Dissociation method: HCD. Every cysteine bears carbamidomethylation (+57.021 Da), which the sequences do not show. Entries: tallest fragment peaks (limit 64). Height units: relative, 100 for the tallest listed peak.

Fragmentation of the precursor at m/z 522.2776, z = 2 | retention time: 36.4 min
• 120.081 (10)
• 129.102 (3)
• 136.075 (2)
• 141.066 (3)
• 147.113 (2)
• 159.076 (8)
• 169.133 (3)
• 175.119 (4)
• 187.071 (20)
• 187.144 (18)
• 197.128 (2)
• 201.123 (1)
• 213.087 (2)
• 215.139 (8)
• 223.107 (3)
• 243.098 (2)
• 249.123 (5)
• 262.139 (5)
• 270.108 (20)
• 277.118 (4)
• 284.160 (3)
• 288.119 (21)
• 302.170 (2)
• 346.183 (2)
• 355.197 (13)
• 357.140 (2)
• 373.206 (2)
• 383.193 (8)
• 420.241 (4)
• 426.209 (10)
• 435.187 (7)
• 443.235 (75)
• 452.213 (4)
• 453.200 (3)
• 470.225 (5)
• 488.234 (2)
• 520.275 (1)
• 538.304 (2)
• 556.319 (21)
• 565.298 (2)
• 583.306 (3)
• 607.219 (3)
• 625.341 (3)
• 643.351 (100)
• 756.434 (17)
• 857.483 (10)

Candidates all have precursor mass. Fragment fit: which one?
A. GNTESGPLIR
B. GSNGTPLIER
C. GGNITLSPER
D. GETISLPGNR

D

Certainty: almost certain
Peaks accounted for: 159.076 [a2] | 175.119 [y1] | 187.071 [b2] | 187.144 [internal-TI-CO] | 197.128 [internal-TI-H2O] | 201.123 [internal-IS] | 215.139 [internal-TI] | 270.108 [b3-H2O] | 284.160 [internal-TIS-H2O] | 288.119 [b3] | 302.170 [internal-TIS] | 346.183 [y3] | 355.197 [internal-SLPG] | 383.193 [b4-H2O] | 420.241 [y8-H2O(2+)] | 426.209 [y4-NH3] | 443.235 [y4] | 470.225 [b5-H2O] | 488.234 [b5] | 556.319 [y5] | 583.306 [b6-H2O] | 625.341 [y6-H2O] | 643.351 [y6] | 756.434 [y7] | 857.483 [y8]